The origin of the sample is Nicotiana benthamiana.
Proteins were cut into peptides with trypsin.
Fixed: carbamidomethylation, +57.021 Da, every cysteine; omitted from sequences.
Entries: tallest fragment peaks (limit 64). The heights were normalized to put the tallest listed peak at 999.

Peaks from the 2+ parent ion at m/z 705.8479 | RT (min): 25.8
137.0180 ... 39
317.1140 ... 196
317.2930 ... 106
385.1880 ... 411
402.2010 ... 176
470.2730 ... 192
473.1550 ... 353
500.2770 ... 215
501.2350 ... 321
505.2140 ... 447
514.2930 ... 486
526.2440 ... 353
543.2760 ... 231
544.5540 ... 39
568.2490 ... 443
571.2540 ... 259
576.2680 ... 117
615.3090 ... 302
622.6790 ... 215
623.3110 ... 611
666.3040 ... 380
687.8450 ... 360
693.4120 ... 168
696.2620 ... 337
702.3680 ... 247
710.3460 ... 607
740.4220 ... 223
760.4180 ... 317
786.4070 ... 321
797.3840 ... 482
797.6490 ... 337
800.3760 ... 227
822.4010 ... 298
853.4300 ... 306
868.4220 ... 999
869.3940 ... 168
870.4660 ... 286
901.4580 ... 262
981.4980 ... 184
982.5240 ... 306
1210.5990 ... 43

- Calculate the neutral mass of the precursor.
  1409.681 Da = 2 × (m/z − 1.00728).

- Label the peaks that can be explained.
  - 623.3110: y5
- 710.3460: y6
- 797.3840: y7
- 868.4220: y8
- 981.4980: y9
- 317.1140: b3
- 543.2760: b5
- 526.2440: b5-NH3

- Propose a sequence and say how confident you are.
  1. SNDILASSGDYLR (confidence 99%)

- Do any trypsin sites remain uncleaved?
  No missed cleavages.

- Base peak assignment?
  At m/z 868.4220: y8, corresponding to the last 8 residues (ASSGDYLR), charge 1+.

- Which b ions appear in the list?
  b3 and b5.

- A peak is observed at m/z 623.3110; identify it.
  Identity of m/z 623.3110: y5 - the last 5 residues (GDYLR), charge 1+.